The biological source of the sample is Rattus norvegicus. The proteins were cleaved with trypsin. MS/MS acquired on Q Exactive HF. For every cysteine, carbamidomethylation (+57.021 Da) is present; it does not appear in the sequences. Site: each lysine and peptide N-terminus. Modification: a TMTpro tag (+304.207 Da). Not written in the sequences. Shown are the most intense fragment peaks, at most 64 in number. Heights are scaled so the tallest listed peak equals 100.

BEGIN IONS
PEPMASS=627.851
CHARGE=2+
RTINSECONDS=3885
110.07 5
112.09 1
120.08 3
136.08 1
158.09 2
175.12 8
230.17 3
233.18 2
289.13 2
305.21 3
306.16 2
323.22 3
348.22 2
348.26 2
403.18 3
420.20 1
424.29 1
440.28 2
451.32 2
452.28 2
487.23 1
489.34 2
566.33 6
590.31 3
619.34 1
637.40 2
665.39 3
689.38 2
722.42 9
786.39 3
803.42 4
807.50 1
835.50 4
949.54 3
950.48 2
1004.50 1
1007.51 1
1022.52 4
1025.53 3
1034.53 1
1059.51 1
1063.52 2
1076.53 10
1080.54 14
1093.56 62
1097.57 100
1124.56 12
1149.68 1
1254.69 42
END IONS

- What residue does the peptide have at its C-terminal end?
  R, arginine.

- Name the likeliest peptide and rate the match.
  FNVGLNMR (99%)

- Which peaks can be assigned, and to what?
  y1: 175.12
y2: 306.16
y3: 420.20
y5: 590.31
y6: 689.38
y7: 803.42
b1: 452.28
b2: 566.33
b3: 665.39
b4: 722.42
b5: 835.50
b6: 949.54
y1-NH3: 158.09
y2-NH3: 289.13
y3-NH3: 403.18
y7-NH3: 786.39
a1: 424.29
a3: 637.40
a5: 807.50
parent-NH3 2+: 619.34
parent: 1254.69
imm R-NH3: 112.09
imm F: 120.08
tag ion: 305.21

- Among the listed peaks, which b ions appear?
  b1, b2, b3, b4, b5 and b6.

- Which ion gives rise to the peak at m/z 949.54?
  That's b6 at m/z 949.54, in other words the first 6 residues (FNVGLN), charge 1+.